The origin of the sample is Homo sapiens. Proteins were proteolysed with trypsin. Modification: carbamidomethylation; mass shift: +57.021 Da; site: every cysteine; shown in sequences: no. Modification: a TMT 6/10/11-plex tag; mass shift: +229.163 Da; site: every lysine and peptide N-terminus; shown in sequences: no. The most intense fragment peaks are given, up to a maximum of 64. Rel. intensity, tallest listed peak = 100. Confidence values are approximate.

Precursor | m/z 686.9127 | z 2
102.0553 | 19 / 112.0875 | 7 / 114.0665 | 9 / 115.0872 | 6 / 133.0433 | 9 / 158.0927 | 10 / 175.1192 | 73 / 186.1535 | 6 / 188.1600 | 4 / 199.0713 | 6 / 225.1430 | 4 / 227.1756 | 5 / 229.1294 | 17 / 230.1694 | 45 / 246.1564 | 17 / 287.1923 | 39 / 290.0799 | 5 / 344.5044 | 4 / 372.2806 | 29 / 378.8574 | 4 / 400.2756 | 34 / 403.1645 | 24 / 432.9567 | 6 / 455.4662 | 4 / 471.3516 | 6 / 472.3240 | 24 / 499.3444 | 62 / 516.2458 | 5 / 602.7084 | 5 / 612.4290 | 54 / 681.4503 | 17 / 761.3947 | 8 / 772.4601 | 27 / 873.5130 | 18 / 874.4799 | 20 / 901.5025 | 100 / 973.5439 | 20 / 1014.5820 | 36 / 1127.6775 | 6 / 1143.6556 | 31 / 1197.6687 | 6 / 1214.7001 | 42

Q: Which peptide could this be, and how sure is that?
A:
1. GIVLCELIAR [secure, 99%]

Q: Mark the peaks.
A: 102.06 = imm E, 112.09 = imm R-NH3, 133.04 = imm C(cam), 158.09 = y1-NH3, 175.12 = y1, 227.18 = internal LI, 229.13 = y2-NH3, 230.17 = intact tag, 246.16 = y2, 287.19 = b1, 290.08 = internal CE, 372.28 = a2, 400.28 = b2, 403.16 = internal LCE, 471.35 = a3, 472.32 = y4, 499.34 = b3, 516.25 = internal LCEL, 612.43 = b4, 761.39 = y6, 772.46 = b5, 873.51 = a6, 874.48 = y7, 901.50 = b6, 973.54 = y8, 1014.58 = b7, 1127.68 = b8

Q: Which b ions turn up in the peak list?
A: b1, b2, b3, b4, b5, b6, b7 and b8.

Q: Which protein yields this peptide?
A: Dual specificity testis-specific protein kinase 1 (TESK1, Q15569), residues 244 to 253.

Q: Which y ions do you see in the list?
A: y1, y2, y4, y6, y7 and y8.

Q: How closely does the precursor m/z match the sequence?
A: Expected m/z 686.9128; deviation -0.2 ppm.